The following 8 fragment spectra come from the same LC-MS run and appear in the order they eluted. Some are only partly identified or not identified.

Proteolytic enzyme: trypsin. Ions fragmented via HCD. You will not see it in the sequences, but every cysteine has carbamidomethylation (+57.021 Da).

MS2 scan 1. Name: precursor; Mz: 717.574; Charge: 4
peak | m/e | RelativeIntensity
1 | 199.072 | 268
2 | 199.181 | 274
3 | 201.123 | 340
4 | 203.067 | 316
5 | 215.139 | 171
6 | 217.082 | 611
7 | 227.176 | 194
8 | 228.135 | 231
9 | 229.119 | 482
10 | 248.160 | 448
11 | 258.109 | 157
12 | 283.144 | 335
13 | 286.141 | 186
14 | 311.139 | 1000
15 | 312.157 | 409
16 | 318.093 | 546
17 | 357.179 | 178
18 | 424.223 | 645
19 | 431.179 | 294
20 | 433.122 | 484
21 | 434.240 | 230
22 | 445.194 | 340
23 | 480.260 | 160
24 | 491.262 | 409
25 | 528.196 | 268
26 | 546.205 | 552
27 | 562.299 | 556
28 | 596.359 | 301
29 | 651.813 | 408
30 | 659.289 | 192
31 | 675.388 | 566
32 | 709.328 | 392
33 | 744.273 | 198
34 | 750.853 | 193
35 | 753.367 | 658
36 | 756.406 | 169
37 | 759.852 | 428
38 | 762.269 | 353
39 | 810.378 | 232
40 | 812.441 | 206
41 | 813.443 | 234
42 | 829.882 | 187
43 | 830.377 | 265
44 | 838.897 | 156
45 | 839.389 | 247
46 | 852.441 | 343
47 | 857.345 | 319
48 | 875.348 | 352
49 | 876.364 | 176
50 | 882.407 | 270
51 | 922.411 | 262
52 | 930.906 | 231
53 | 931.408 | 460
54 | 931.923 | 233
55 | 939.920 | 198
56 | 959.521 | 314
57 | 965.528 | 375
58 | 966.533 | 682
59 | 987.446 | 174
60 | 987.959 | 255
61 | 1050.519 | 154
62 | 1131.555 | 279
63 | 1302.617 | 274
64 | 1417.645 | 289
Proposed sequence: DTLDSDDLLDSGTTDGNGDFHLAGWTK as its M+1 isotope [99%]
Identified fragments:
199.07: b2-H2O
199.18: internal LL-CO
201.12: internal LD-CO
203.07: internal DS
215.14: internal TL
217.08: b2
227.18: internal LL
229.12: internal LD
248.16: y2
312.16: b3-H2O
318.09: internal DSD
431.18: internal LDSD
433.12: internal DSDD
434.24: y3
445.19: b4
480.26: y8++
491.26: y4
562.30: y5
651.81: y12++
675.39: y6
709.33: y13++
744.27: b7-H2O
750.85: y14-H2O++
759.85: y14++
762.27: b7
810.38: y15++
812.44: y7
813.44: y7 13C
829.88: y16-H2O++
830.38: y16-NH3++
838.90: y16++
857.35: b8-H2O
875.35: b8
882.41: y17++
930.91: y18-H2O++
931.41: y18-NH3++
939.92: y18++
959.52: y8
987.45: y19-H2O++
987.96: y19-NH3++
1131.56: y10
1302.62: y12
1417.65: y13

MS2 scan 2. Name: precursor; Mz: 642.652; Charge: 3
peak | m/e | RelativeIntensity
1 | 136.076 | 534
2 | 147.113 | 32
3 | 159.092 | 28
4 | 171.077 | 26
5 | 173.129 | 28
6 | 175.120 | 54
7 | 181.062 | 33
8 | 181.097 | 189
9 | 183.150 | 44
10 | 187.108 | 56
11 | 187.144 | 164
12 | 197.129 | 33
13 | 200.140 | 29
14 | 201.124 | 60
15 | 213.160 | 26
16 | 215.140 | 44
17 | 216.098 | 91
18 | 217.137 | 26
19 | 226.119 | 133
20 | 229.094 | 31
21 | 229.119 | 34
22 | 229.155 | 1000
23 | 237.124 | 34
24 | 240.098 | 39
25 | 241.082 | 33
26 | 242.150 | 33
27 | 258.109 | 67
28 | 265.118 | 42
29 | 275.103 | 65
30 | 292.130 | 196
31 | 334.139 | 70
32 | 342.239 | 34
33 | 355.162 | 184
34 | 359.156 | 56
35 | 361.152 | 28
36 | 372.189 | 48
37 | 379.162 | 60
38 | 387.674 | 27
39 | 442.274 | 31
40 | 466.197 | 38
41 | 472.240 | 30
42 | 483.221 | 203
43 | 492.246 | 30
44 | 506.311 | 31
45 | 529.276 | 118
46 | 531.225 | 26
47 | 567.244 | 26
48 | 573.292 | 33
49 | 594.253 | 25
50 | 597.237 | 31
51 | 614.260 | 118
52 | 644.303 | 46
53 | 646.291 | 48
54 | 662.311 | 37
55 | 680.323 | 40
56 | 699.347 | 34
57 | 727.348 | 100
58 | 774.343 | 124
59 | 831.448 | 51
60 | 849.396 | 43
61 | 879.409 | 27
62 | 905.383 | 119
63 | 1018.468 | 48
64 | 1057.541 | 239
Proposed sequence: YQPQEQMLSTYSQLPL [90%]
Identified fragments:
136.08: imm. Y
173.13: internal LS-CO
201.12: internal LS
216.10: internal SQ
226.12: internal QP
229.16: y2
237.12: internal TY-CO
240.10: internal QE-H2O
242.15: internal QL
258.11: internal QE
265.12: internal TY
275.10: b2-NH3
292.13: b2
342.24: y3
355.16: internal PQE
361.15: internal YSQ-H2O
379.16: internal YSQ
483.22: internal QPQE
492.25: internal YSQL
614.26: internal PQEQM
646.29: b5
727.35: internal PQEQML
774.34: b6
905.38: b7
1018.47: b8

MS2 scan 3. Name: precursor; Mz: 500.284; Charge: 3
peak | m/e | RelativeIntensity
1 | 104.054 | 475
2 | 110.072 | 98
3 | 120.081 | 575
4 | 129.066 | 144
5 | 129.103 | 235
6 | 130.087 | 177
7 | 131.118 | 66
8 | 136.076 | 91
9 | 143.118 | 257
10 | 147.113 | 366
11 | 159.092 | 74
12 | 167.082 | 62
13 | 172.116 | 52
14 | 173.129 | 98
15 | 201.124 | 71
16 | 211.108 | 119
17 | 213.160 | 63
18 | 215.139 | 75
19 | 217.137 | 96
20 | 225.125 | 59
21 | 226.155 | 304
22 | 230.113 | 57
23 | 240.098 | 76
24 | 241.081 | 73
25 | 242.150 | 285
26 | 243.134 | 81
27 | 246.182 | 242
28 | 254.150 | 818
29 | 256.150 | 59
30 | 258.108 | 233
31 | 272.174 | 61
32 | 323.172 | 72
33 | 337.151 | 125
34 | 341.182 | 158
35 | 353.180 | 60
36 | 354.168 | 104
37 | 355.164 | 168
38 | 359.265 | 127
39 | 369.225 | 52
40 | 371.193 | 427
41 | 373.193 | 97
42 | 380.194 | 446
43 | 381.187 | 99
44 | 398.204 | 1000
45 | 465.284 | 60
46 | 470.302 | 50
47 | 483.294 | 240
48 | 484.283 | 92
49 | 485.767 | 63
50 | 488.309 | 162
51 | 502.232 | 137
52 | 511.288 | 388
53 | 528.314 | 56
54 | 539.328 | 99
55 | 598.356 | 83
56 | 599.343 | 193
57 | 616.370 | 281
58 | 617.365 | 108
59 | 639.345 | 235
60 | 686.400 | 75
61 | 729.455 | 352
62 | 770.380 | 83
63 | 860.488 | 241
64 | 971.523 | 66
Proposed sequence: [+26.0157]-VQSGIQMLQEIVK [90%]
Identified fragments:
104.05: imm. M
129.10: y1-H2O
130.09: y1-NH3
147.11: y1
213.16: internal IV
215.14: internal EI-CO
225.13: internal EI-H2O
226.16: a2
230.11: internal QE-CO
240.10: internal QE-H2O
242.15: internal IQ
243.13: internal EI
246.18: y2
254.15: b2
258.11: internal QE
323.17: b3-H2O
341.18: b3
353.18: internal LQE-H2O
359.27: y3
371.19: internal LQE
373.19: internal IQM
380.19: b4-H2O
398.20: b4
470.30: y4-H2O
483.29: a5
485.77: y8-H2O++
488.31: y4
502.23: internal MLQE
511.29: b5
598.36: y5-H2O
599.34: y5-NH3
616.37: y5
639.35: b6
729.46: y6
770.38: b7
860.49: y7
971.52: y8-NH3

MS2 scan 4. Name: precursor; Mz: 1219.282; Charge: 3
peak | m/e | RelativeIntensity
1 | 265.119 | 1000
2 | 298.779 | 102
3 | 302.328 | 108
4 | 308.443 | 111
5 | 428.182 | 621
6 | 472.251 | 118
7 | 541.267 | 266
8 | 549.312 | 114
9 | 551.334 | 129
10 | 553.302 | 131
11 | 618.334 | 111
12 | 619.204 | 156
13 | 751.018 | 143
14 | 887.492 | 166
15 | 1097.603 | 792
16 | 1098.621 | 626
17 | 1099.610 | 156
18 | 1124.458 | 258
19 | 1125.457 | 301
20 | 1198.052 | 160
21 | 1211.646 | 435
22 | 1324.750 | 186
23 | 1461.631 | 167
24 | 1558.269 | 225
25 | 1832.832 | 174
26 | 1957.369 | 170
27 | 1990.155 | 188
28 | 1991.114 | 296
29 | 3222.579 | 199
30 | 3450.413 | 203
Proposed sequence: TYYLPYNNDYEIDPVNLEILNPIGSGHFGVVK as its M+2 isotope [45%]; else TYYLPYNNDYEIDPVN[+0.9840]LEILNPIGSGHFGVVK as its M+1 isotope [10%]; else other [45%]
Identified fragments for the leading candidate:
265.12: b2
428.18: b3
541.27: b4
549.31: y11++
553.30: internal PVNLE
1097.60: y11
1211.65: y12
1324.75: y13

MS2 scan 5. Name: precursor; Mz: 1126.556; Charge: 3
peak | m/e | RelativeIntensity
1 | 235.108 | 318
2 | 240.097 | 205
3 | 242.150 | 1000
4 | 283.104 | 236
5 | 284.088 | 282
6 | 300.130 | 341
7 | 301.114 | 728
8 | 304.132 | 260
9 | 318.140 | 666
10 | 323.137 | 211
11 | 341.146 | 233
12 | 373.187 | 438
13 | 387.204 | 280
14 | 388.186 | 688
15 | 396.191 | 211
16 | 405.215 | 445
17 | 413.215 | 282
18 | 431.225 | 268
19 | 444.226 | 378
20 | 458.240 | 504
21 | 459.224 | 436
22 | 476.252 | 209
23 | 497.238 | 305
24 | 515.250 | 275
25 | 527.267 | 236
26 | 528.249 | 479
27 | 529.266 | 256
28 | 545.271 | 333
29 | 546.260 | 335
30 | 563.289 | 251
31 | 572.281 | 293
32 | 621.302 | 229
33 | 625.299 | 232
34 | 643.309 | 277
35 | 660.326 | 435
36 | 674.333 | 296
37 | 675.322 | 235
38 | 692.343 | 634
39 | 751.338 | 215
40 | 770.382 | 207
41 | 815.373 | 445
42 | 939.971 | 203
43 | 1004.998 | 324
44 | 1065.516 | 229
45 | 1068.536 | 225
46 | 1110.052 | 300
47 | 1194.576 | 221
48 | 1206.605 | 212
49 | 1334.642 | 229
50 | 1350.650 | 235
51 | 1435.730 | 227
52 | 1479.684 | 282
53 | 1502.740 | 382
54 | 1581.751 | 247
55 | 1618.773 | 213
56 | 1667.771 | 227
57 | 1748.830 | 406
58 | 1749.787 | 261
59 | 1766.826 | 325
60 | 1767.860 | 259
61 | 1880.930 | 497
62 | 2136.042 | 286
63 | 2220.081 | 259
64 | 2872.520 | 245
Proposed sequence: QIYASFPQFAQQDGIDEHLTSVLQQTLNGQ as its M+1 isotope [75%]; else other [25%]
Identified fragments:
235.11: internal YA
242.15: b2
300.13: y3-H2O
301.11: y3-NH3
318.14: y3
373.19: internal FPQ
387.20: b3-H2O
388.19: b3-NH3
405.22: b3
413.22: y4-H2O
431.23: y4
444.23: internal PQFA
458.24: b4-H2O
459.22: b4-NH3
476.25: b4
515.25: y5-NH3
545.27: b5-H2O
546.26: b5-NH3
563.29: b5
572.28: internal PQFAQ
643.31: y6-NH3
660.33: y6
692.34: b6-H2O
770.38: y7-H2O
1065.52: b9-NH3
1350.65: b24-NH3++
1581.75: b14

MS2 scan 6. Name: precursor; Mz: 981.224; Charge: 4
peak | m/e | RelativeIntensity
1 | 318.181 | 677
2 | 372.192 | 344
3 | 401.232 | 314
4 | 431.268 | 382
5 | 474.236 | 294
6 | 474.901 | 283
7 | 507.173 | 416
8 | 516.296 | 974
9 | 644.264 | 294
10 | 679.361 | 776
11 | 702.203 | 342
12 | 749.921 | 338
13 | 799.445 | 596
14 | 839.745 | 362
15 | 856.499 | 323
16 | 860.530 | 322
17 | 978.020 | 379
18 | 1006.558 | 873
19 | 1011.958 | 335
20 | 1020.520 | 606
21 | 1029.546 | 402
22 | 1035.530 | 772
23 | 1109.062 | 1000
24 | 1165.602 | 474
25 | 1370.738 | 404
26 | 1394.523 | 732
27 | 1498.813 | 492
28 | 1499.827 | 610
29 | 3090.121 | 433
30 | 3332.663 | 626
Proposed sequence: AFVIDSGDDDDDEPVIFDDEIVGANHLTLLYPMIR as its M+2 isotope [90%]
Identified fragments:
318.18: b3
401.23: y3-H2O
431.27: b4
507.17: internal FDDE
516.30: y4
679.36: y5
749.92: y13++
799.45: y14++
978.02: y17++
1006.56: y8
1035.53: y18++
1109.06: y19++
1165.60: y20++
1370.74: y11
1394.52: b13
1498.81: y13
1499.83: y13 13C

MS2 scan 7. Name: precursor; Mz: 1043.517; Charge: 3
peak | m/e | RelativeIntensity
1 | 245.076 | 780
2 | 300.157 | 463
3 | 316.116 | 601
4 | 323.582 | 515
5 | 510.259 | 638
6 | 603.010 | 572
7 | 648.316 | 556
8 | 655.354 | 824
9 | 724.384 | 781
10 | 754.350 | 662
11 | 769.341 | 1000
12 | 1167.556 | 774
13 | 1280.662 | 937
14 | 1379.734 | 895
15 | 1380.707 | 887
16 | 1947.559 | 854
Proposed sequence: SGATQQNATTTTEDELVVIEQWLTYAEK as its M+2 isotope [55%]; else other [45%]
Identified fragments:
510.26: y4
724.38: y6
1167.56: y9
1280.66: y10
1379.73: y11

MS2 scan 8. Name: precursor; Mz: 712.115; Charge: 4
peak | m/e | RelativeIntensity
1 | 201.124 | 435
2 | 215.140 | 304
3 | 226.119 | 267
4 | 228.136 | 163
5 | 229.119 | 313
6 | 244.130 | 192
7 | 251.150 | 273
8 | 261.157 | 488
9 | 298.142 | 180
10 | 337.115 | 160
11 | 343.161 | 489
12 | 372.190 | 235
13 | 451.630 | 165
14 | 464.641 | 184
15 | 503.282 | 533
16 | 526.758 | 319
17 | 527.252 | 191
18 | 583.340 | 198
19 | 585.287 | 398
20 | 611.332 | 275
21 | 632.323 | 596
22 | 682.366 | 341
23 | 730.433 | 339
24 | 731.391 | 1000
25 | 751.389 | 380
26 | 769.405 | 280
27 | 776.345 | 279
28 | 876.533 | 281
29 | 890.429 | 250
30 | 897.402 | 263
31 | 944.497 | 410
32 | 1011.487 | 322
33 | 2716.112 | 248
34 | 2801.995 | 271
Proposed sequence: LHFNVASMTSVLNDIEQNVVELENK as its M+2 isotope [85%]; else other [15%]
Identified fragments:
201.12: internal DI-CO
228.14: internal LN
229.12: internal DI
244.13: y2-NH3
251.15: b2
261.16: y2
343.16: internal LND
372.19: y3-H2O
503.28: y4
585.29: b11-H2O++
611.33: b5
632.32: y5
682.37: b6
731.39: y6
751.39: b7-H2O
769.41: b7
944.50: y8